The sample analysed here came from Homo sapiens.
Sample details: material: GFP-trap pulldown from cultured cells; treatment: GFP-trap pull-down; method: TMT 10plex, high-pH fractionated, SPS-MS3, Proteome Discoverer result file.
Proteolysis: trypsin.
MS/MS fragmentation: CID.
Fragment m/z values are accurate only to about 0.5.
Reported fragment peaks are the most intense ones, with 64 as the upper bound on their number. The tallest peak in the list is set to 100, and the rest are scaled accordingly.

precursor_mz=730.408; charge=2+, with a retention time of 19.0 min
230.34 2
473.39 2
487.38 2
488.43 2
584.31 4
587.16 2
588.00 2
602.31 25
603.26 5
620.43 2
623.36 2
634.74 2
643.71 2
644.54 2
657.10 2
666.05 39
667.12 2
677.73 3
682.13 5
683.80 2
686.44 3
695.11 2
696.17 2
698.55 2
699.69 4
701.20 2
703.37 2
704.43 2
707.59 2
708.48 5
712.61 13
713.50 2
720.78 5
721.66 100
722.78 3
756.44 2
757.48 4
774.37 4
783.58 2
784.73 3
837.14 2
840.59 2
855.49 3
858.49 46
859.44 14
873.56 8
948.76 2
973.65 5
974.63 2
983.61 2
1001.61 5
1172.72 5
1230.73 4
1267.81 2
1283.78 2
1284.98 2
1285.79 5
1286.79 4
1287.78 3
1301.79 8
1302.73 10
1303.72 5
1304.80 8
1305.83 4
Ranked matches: {"EK[TMT6plex]DTAVQGNIR": "secure, 99%"}
Mods: a TMT 6/10/11-plex tag on K2 | Formula: C58[13C]4H107N18[15N]O21 | Theoretical neutral mass: 1458.7993 Da | Bond coverage: 9 of 10 | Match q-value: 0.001 | Protein: Peflin (PEF1, Q9UBV8) | Location: 259-269 | Measured neutral mass: 1458.801 Da | Order not fixed by the main ion series: G8-N9
Interpreted peaks: 721.66: precursor-H2O++, 858.49: y8, 666.05: y10++, 602.31: b3, 859.44: y8 13C, 873.56: b6, 603.26: b3 13C, 1172.72: b9, 1001.61: b7, 1285.79: b10, 584.31: b3-H2O, 1286.79: b10 13C, 774.37: b5, 855.49: b6-H2O, 756.44: b5-H2O, 487.38: b2, 1267.81: b10-H2O, 983.61: b7-H2O, 703.37: b4, 840.59: y8-H2O